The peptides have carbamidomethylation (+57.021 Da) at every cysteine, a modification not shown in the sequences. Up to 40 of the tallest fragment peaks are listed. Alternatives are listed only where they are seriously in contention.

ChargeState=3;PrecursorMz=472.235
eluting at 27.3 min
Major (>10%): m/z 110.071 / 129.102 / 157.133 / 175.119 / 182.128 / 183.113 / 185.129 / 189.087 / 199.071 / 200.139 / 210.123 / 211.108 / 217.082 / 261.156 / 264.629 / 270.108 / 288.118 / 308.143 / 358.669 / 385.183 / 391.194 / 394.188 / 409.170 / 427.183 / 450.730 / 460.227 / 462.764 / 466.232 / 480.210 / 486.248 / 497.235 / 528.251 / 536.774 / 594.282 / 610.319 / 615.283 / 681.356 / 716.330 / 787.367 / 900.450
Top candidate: QVDTALATSHTDR
Probability correct: 0.99
Modified residues: none
Elemental formula: C57H95N19O23
Bond coverage: 10 of 12
Species: Homo sapiens
Residues whose order the peaks leave open: Q1-V2, T11-D12
Peaks accounted for: 175.119 is y1, 391.194 is y3, 528.251 is y4, 264.629 is y4++, 615.283 is y5, 308.143 is y5++, 716.330 is y6, 358.669 is y6++, 787.367 is y7, 394.188 is y7++, 900.450 is y8, 450.730 is y8++, 486.248 is y9++, 536.774 is y10++, 594.282 is y11++, 385.183 is y7-H2O++, 210.123 is b2-H2O, 211.108 is b2-NH3, 427.183 is b4-NH3, 497.235 is b5-H2O, 610.319 is b6-H2O, 681.356 is b7-H2O, 200.139 is a2, 466.232 is precursor-H2O+++, 157.133 is int. AL-CO, 185.129 is int. AL, 189.087 is int. TS, 199.071 is int. DT-H2O, 217.082 is int. DT, 270.108 is int. DTA-H2O, 288.118 is int. DTA, 110.071 is immonium H

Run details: The sample analysed here came from Homo sapiens. Dissociation method: HCD.